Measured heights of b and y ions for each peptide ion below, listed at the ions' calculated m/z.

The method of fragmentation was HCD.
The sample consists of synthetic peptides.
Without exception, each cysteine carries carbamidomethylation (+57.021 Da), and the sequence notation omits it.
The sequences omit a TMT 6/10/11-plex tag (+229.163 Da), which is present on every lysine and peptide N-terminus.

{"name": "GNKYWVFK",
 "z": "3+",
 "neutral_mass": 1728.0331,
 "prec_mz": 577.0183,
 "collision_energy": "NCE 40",
 "ions": [
  {"mz": 287.192, "intensity": 15.0, "assignment": "b1+"},
  {"mz": 376.276, "intensity": 61.0, "assignment": "y1+"},
  {"mz": 379.750, "intensity": 30.0, "assignment": "b3++"},
  {"mz": 401.235, "intensity": 21.0, "assignment": "b2+"},
  {"mz": 461.282, "intensity": 49.0, "assignment": "b4++"},
  {"mz": 523.344, "intensity": 100.0, "assignment": "y2+"},
  {"mz": 554.321, "intensity": 67.0, "assignment": "b5++"},
  {"mz": 603.855, "intensity": 37.0, "assignment": "b6++"},
  {"mz": 622.413, "intensity": 66.0, "assignment": "y3+"},
  {"mz": 664.910, "intensity": 5.0, "assignment": "y6++"},
  {"mz": 677.390, "intensity": 15.0, "assignment": "b7++"},
  {"mz": 721.932, "intensity": 8.0, "assignment": "y7++"},
  {"mz": 758.492, "intensity": 9.0, "assignment": "b3+"},
  {"mz": 808.492, "intensity": 36.0, "assignment": "y4+"},
  {"mz": 921.556, "intensity": 22.0, "assignment": "b4+"},
  {"mz": 971.555, "intensity": 19.0, "assignment": "y5+"},
  {"mz": 1107.635, "intensity": 13.0, "assignment": "b5+"},
  {"mz": 1206.703, "intensity": 4.0, "assignment": "b6+"}
]}

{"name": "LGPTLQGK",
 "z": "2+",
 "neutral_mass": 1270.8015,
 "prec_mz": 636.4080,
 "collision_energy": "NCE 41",
 "ions": [
  {"mz": 343.254, "intensity": 92.0, "assignment": "b1+"},
  {"mz": 376.276, "intensity": 31.0, "assignment": "y1+"},
  {"mz": 400.276, "intensity": 63.0, "assignment": "b2+"},
  {"mz": 433.297, "intensity": 96.0, "assignment": "y2+"},
  {"mz": 436.774, "intensity": 1.0, "assignment": "y6++"},
  {"mz": 497.328, "intensity": 2.0, "assignment": "b3+"},
  {"mz": 561.356, "intensity": 77.0, "assignment": "y3+"},
  {"mz": 598.376, "intensity": 38.0, "assignment": "b4+"},
  {"mz": 674.440, "intensity": 38.0, "assignment": "y4+"},
  {"mz": 711.460, "intensity": 29.0, "assignment": "b5+"},
  {"mz": 775.488, "intensity": 14.0, "assignment": "y5+"},
  {"mz": 839.519, "intensity": 28.0, "assignment": "b6+"},
  {"mz": 872.540, "intensity": 45.0, "assignment": "y6+"},
  {"mz": 896.540, "intensity": 9.0, "assignment": "b7+"},
  {"mz": 929.562, "intensity": 100.0, "assignment": "y7+"}
]}

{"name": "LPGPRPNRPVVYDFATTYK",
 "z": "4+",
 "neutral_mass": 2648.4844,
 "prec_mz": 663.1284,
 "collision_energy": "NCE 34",
 "ions": [
  {"mz": 270.173, "intensity": 1.0, "assignment": "y2++"},
  {"mz": 320.697, "intensity": 4.0, "assignment": "y3++"},
  {"mz": 343.254, "intensity": 10.0, "assignment": "b1+"},
  {"mz": 371.221, "intensity": 1.0, "assignment": "y4++"},
  {"mz": 373.231, "intensity": 3.0, "assignment": "b8+++"},
  {"mz": 375.745, "intensity": 7.0, "assignment": "b5++"},
  {"mz": 376.276, "intensity": 24.0, "assignment": "y1+"},
  {"mz": 471.628, "intensity": 2.0, "assignment": "b11+++"},
  {"mz": 497.328, "intensity": 2.0, "assignment": "b3+"},
  {"mz": 525.982, "intensity": 3.0, "assignment": "b12+++"},
  {"mz": 539.339, "intensity": 33.0, "assignment": "y2+"},
  {"mz": 559.343, "intensity": 3.0, "assignment": "b8++"},
  {"mz": 564.325, "intensity": 100.0, "assignment": "b13+++"},
  {"mz": 613.347, "intensity": 13.0, "assignment": "b14+++"},
  {"mz": 637.026, "intensity": 18.0, "assignment": "b15+++"},
  {"mz": 640.387, "intensity": 26.0, "assignment": "y3+"},
  {"mz": 670.709, "intensity": 12.0, "assignment": "b16+++"},
  {"mz": 704.391, "intensity": 6.0, "assignment": "b17+++"},
  {"mz": 741.434, "intensity": 19.0, "assignment": "y4+"},
  {"mz": 750.482, "intensity": 3.0, "assignment": "b5+"},
  {"mz": 769.753, "intensity": 3.0, "assignment": "y18+++"},
  {"mz": 812.472, "intensity": 9.0, "assignment": "y5+"},
  {"mz": 845.983, "intensity": 8.0, "assignment": "b13++"},
  {"mz": 919.517, "intensity": 3.0, "assignment": "b14++"},
  {"mz": 950.512, "intensity": 4.0, "assignment": "y14++"},
  {"mz": 955.036, "intensity": 3.0, "assignment": "b15++"},
  {"mz": 959.540, "intensity": 22.0, "assignment": "y6+"}
]}

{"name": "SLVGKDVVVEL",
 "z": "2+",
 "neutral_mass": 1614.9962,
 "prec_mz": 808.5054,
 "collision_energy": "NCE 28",
 "ions": [
  {"mz": 261.145, "intensity": 1.0, "assignment": "y2+"},
  {"mz": 317.202, "intensity": 5.0, "assignment": "b1+"},
  {"mz": 360.213, "intensity": 2.0, "assignment": "y3+"},
  {"mz": 430.286, "intensity": 6.0, "assignment": "b2+"},
  {"mz": 472.321, "intensity": 4.0, "assignment": "b5++"},
  {"mz": 529.355, "intensity": 11.0, "assignment": "b3+"},
  {"mz": 529.834, "intensity": 50.0, "assignment": "b6++"},
  {"mz": 579.368, "intensity": 26.0, "assignment": "b7++"},
  {"mz": 628.903, "intensity": 77.0, "assignment": "b8++"},
  {"mz": 678.437, "intensity": 92.0, "assignment": "b9++"},
  {"mz": 742.958, "intensity": 100.0, "assignment": "b10++"},
  {"mz": 1058.661, "intensity": 1.0, "assignment": "b6+"},
  {"mz": 1087.656, "intensity": 4.0, "assignment": "y8+"},
  {"mz": 1186.724, "intensity": 3.0, "assignment": "y9+"},
  {"mz": 1256.798, "intensity": 2.0, "assignment": "b8+"},
  {"mz": 1299.808, "intensity": 1.0, "assignment": "y10+"}
]}

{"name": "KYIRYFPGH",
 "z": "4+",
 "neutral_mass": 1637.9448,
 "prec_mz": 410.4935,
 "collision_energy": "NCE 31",
 "ions": [
  {"mz": 156.077, "intensity": 44.0, "assignment": "y1+"},
  {"mz": 213.098, "intensity": 5.0, "assignment": "y2+"},
  {"mz": 294.218, "intensity": 2.0, "assignment": "b1++"},
  {"mz": 310.151, "intensity": 12.0, "assignment": "y3+"},
  {"mz": 340.564, "intensity": 10.0, "assignment": "b4+++"},
  {"mz": 375.749, "intensity": 6.0, "assignment": "b2++"},
  {"mz": 394.918, "intensity": 3.0, "assignment": "b5+++"},
  {"mz": 432.291, "intensity": 4.0, "assignment": "b3++"},
  {"mz": 443.941, "intensity": 16.0, "assignment": "b6+++"},
  {"mz": 476.292, "intensity": 14.0, "assignment": "b7+++"},
  {"mz": 495.299, "intensity": 100.0, "assignment": "b8+++"}
]}

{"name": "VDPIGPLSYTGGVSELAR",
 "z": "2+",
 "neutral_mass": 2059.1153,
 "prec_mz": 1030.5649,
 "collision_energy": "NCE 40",
 "ions": [
  {"mz": 175.119, "intensity": 16.0, "assignment": "y1+"},
  {"mz": 246.156, "intensity": 3.0, "assignment": "y2+"},
  {"mz": 329.239, "intensity": 24.0, "assignment": "b1+"},
  {"mz": 359.240, "intensity": 10.0, "assignment": "y3+"},
  {"mz": 444.266, "intensity": 100.0, "assignment": "b2+"},
  {"mz": 488.283, "intensity": 2.0, "assignment": "y4+"},
  {"mz": 541.318, "intensity": 11.0, "assignment": "b3+"},
  {"mz": 575.315, "intensity": 4.0, "assignment": "y5+"},
  {"mz": 654.402, "intensity": 12.0, "assignment": "b4+"},
  {"mz": 674.383, "intensity": 2.0, "assignment": "y6+"},
  {"mz": 711.424, "intensity": 12.0, "assignment": "b5+"},
  {"mz": 731.405, "intensity": 3.0, "assignment": "y7+"},
  {"mz": 788.426, "intensity": 8.0, "assignment": "y8+"},
  {"mz": 808.477, "intensity": 1.0, "assignment": "b6+"},
  {"mz": 889.474, "intensity": 7.0, "assignment": "y9+"},
  {"mz": 921.561, "intensity": 5.0, "assignment": "b7+"},
  {"mz": 1008.593, "intensity": 4.0, "assignment": "b8+"},
  {"mz": 1052.537, "intensity": 6.0, "assignment": "y10+"},
  {"mz": 1139.569, "intensity": 10.0, "assignment": "y11+"},
  {"mz": 1171.656, "intensity": 2.0, "assignment": "b9+"},
  {"mz": 1252.653, "intensity": 3.0, "assignment": "y12+"},
  {"mz": 1272.704, "intensity": 1.0, "assignment": "b10+"},
  {"mz": 1349.706, "intensity": 12.0, "assignment": "y13+"},
  {"mz": 1386.747, "intensity": 2.0, "assignment": "b12+"},
  {"mz": 1406.727, "intensity": 21.0, "assignment": "y14+"},
  {"mz": 1519.812, "intensity": 4.0, "assignment": "y15+"},
  {"mz": 1572.847, "intensity": 4.0, "assignment": "b14+"},
  {"mz": 1616.864, "intensity": 59.0, "assignment": "y16+"},
  {"mz": 1731.891, "intensity": 3.0, "assignment": "y17+"}
]}

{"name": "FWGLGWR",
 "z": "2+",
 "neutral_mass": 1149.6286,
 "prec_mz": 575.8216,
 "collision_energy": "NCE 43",
 "ions": [
  {"mz": 175.119, "intensity": 100.0, "assignment": "y1+"},
  {"mz": 361.198, "intensity": 7.0, "assignment": "y2+"},
  {"mz": 377.239, "intensity": 66.0, "assignment": "b1+"},
  {"mz": 418.220, "intensity": 11.0, "assignment": "y3+"},
  {"mz": 531.304, "intensity": 9.0, "assignment": "y4+"},
  {"mz": 563.318, "intensity": 27.0, "assignment": "b2+"},
  {"mz": 588.325, "intensity": 26.0, "assignment": "y5+"},
  {"mz": 620.339, "intensity": 99.0, "assignment": "b3+"},
  {"mz": 733.423, "intensity": 34.0, "assignment": "b4+"},
  {"mz": 774.405, "intensity": 36.0, "assignment": "y6+"},
  {"mz": 790.445, "intensity": 50.0, "assignment": "b5+"}
]}

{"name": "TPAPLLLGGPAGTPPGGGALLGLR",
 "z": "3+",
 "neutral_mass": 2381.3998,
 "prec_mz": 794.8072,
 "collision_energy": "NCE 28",
 "ions": [
  {"mz": 331.218, "intensity": 4.5, "assignment": "b1+"},
  {"mz": 455.777, "intensity": 9.1, "assignment": "y10++"},
  {"mz": 499.308, "intensity": 9.1, "assignment": "b3+"},
  {"mz": 504.303, "intensity": 95.5, "assignment": "y11++"},
  {"mz": 667.383, "intensity": 18.2, "assignment": "y15++"},
  {"mz": 695.894, "intensity": 4.5, "assignment": "y16++"},
  {"mz": 709.445, "intensity": 22.7, "assignment": "b5+"},
  {"mz": 822.529, "intensity": 27.3, "assignment": "b6+"},
  {"mz": 910.547, "intensity": 18.2, "assignment": "y10+"},
  {"mz": 935.613, "intensity": 27.3, "assignment": "b7+"},
  {"mz": 992.634, "intensity": 22.7, "assignment": "b8+"},
  {"mz": 1007.600, "intensity": 100.0, "assignment": "y11+"},
  {"mz": 1049.656, "intensity": 45.5, "assignment": "b9+"},
  {"mz": 1108.647, "intensity": 9.1, "assignment": "y12+"},
  {"mz": 1165.669, "intensity": 9.1, "assignment": "y13+"},
  {"mz": 1333.759, "intensity": 4.5, "assignment": "y15+"},
  {"mz": 1375.815, "intensity": 13.6, "assignment": "b13+"}
]}

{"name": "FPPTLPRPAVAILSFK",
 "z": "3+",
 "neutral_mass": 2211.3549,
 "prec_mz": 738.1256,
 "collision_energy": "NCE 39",
 "ions": [
  {"mz": 376.276, "intensity": 15.0, "assignment": "y1+"},
  {"mz": 377.239, "intensity": 73.0, "assignment": "b1+"},
  {"mz": 474.291, "intensity": 3.0, "assignment": "b2+"},
  {"mz": 519.819, "intensity": 13.0, "assignment": "b7++"},
  {"mz": 523.344, "intensity": 11.0, "assignment": "y2+"},
  {"mz": 610.376, "intensity": 21.0, "assignment": "y3+"},
  {"mz": 653.398, "intensity": 2.0, "assignment": "b10++"},
  {"mz": 672.392, "intensity": 5.0, "assignment": "b4+"},
  {"mz": 688.916, "intensity": 3.0, "assignment": "b11++"},
  {"mz": 714.450, "intensity": 7.0, "assignment": "y11++"},
  {"mz": 723.460, "intensity": 18.0, "assignment": "y4+"},
  {"mz": 745.458, "intensity": 4.0, "assignment": "b12++"},
  {"mz": 770.992, "intensity": 3.0, "assignment": "y12++"},
  {"mz": 785.476, "intensity": 13.0, "assignment": "b5+"},
  {"mz": 802.000, "intensity": 3.0, "assignment": "b13++"},
  {"mz": 821.516, "intensity": 4.0, "assignment": "y13++"},
  {"mz": 836.544, "intensity": 6.0, "assignment": "y5+"},
  {"mz": 845.516, "intensity": 2.0, "assignment": "b14++"},
  {"mz": 870.043, "intensity": 16.0, "assignment": "y14++"},
  {"mz": 907.581, "intensity": 8.0, "assignment": "y6+"},
  {"mz": 918.569, "intensity": 100.0, "assignment": "y15++"},
  {"mz": 1006.650, "intensity": 3.0, "assignment": "y7+"},
  {"mz": 1077.687, "intensity": 1.0, "assignment": "y8+"},
  {"mz": 1174.740, "intensity": 9.0, "assignment": "y9+"}
]}

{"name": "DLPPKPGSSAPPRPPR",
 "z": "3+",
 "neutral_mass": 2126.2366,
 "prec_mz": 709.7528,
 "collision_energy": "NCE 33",
 "ions": [
  {"mz": 175.119, "intensity": 12.0, "assignment": "y1+"},
  {"mz": 345.197, "intensity": 73.0, "assignment": "b1+"},
  {"mz": 360.219, "intensity": 18.0, "assignment": "y6++"},
  {"mz": 369.224, "intensity": 27.0, "assignment": "y3+"},
  {"mz": 458.281, "intensity": 69.0, "assignment": "b2+"},
  {"mz": 505.326, "intensity": 87.0, "assignment": "b5++"},
  {"mz": 559.807, "intensity": 12.0, "assignment": "y11++"},
  {"mz": 669.395, "intensity": 25.0, "assignment": "b9++"},
  {"mz": 704.914, "intensity": 38.0, "assignment": "b10++"},
  {"mz": 719.431, "intensity": 20.0, "assignment": "y6+"},
  {"mz": 786.962, "intensity": 12.0, "assignment": "y13++"},
  {"mz": 835.489, "intensity": 100.0, "assignment": "y14++"},
  {"mz": 877.500, "intensity": 18.0, "assignment": "y8+"},
  {"mz": 880.017, "intensity": 24.0, "assignment": "b13++"},
  {"mz": 892.031, "intensity": 38.0, "assignment": "y15++"},
  {"mz": 977.070, "intensity": 25.0, "assignment": "b15++"},
  {"mz": 1118.607, "intensity": 26.0, "assignment": "y11+"}
]}

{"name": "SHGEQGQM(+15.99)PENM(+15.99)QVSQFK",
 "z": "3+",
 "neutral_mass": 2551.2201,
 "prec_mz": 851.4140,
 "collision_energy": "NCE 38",
 "ions": [
  {"mz": 227.634, "intensity": 1.0, "assignment": "b2++"},
  {"mz": 256.145, "intensity": 3.0, "assignment": "b3++"},
  {"mz": 317.202, "intensity": 12.0, "assignment": "b1+"},
  {"mz": 320.666, "intensity": 5.0, "assignment": "b4++"},
  {"mz": 376.276, "intensity": 51.0, "assignment": "y1+"},
  {"mz": 384.696, "intensity": 17.0, "assignment": "b5++"},
  {"mz": 413.206, "intensity": 26.0, "assignment": "b6++"},
  {"mz": 454.261, "intensity": 22.0, "assignment": "b2+"},
  {"mz": 477.236, "intensity": 53.0, "assignment": "b7++"},
  {"mz": 511.283, "intensity": 9.0, "assignment": "b3+"},
  {"mz": 523.344, "intensity": 53.0, "assignment": "y2+"},
  {"mz": 550.753, "intensity": 25.0, "assignment": "b8++"},
  {"mz": 640.325, "intensity": 29.0, "assignment": "b4+"},
  {"mz": 651.403, "intensity": 21.0, "assignment": "y3+"},
  {"mz": 663.801, "intensity": 3.0, "assignment": "b10++"},
  {"mz": 678.345, "intensity": 1.0, "assignment": "y9++"},
  {"mz": 720.822, "intensity": 5.0, "assignment": "b11++"},
  {"mz": 726.871, "intensity": 4.0, "assignment": "y10++"},
  {"mz": 738.435, "intensity": 100.0, "assignment": "y4+"},
  {"mz": 768.384, "intensity": 20.0, "assignment": "b5+"},
  {"mz": 794.340, "intensity": 5.0, "assignment": "b12++"},
  {"mz": 825.405, "intensity": 17.0, "assignment": "b6+"},
  {"mz": 837.503, "intensity": 32.0, "assignment": "y5+"},
  {"mz": 953.464, "intensity": 41.0, "assignment": "b7+"},
  {"mz": 965.562, "intensity": 13.0, "assignment": "y6+"},
  {"mz": 1100.499, "intensity": 21.0, "assignment": "b8+"},
  {"mz": 1112.597, "intensity": 1.0, "assignment": "y7+"},
  {"mz": 1226.640, "intensity": 1.0, "assignment": "y8+"},
  {"mz": 1326.595, "intensity": 2.0, "assignment": "b10+"},
  {"mz": 1452.735, "intensity": 1.0, "assignment": "y10+"}
]}